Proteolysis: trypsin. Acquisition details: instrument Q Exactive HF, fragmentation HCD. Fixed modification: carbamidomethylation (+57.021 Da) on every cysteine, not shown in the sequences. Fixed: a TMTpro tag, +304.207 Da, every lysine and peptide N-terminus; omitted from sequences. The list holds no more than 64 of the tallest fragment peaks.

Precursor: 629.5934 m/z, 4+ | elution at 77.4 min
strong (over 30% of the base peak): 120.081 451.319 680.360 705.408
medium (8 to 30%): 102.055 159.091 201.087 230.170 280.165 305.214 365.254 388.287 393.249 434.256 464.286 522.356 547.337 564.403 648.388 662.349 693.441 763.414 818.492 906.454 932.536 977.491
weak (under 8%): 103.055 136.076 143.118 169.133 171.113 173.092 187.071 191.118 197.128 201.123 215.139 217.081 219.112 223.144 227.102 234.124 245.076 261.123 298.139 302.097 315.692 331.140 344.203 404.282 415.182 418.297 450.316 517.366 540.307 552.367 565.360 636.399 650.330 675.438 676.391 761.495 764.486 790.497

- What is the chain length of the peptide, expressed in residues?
  Length: 18 residues.

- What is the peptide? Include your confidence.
  EITGINFSELGEDLGNAK
Confidence: confident, 99%

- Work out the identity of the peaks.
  [(102.06, "immonium E"), (120.08, "immonium F"), (143.12, "int GI-28"), (171.11, "int GI"), (187.07, "int GE"), (197.13, "int IT-18"), (215.14, "int IT"), (217.08, "int SE"), (245.08, "int ED"), (302.10, "int GED"), (305.21, "cleaved tag"), (415.18, "int LGED"), (434.26, "b1"), (451.32, "y1"), (522.36, "y2"), (547.34, "b2"), (636.40, "y3"), (648.39, "b3"), (676.39, "y4-17"), (705.41, "b4"), (790.50, "a5"), (818.49, "b5"), (932.54, "b6")]

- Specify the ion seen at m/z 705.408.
  The ion b4 accounts for m/z 705.408: the first 4 residues (EITG), charge 1+.